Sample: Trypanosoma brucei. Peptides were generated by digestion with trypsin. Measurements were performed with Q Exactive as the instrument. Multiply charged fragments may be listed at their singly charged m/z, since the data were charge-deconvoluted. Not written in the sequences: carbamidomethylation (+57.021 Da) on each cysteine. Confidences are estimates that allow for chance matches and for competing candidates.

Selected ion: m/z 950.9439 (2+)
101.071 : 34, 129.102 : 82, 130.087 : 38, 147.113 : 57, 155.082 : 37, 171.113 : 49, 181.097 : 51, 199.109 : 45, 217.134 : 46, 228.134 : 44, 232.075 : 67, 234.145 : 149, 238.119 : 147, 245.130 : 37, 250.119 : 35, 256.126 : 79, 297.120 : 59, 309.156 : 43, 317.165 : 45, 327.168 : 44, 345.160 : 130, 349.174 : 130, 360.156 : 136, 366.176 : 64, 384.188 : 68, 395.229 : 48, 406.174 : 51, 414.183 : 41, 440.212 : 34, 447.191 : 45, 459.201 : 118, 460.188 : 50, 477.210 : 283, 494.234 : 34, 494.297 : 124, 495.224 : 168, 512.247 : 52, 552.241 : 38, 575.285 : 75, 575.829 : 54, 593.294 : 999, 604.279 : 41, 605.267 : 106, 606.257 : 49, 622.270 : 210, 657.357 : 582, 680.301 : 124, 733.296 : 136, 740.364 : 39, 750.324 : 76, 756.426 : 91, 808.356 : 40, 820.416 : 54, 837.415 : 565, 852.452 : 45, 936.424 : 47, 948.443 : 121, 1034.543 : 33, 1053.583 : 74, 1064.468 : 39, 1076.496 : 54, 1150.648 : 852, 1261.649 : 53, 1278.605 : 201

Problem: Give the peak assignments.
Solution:
immonium Q: 101.071
y1-H2O: 129.102
y1-NH3: 130.087
y1: 147.113
GP internal: 155.082
PT-CO internal: 171.113
PT-H2O internal: 181.097
PT internal: 199.109
PF-CO internal: 217.134
y2: 234.145
PF internal: 245.130
b3: 297.120
PTQ-H2O internal: 309.156
PTQ internal: 327.168
y3: 349.174
PFD internal: 360.156
QGPT internal: 384.188
PFDS internal: 447.191
b5-H2O: 477.210
b5: 495.224
PTQGQ internal: 512.247
y5-H2O: 575.285
y5: 593.294
PFPFD internal: 604.279
b6-H2O: 605.267
b6-NH3: 606.257
b7: 680.301
y6: 740.364
b8: 808.356
y7: 837.415
b9: 936.424
y8-NH3: 948.443
b10: 1064.468
y9-NH3: 1076.496
y11: 1278.605

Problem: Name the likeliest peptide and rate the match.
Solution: [-17.0265]-QQGPTQGQQQPFPFDSK
Assignment confidence: 99%
Next best: -

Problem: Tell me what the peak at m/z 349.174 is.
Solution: The ion observed at m/z 349.174 is y3. It represents the last 3 residues (DSK), charge 1+.

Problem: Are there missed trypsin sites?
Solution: Count: 0.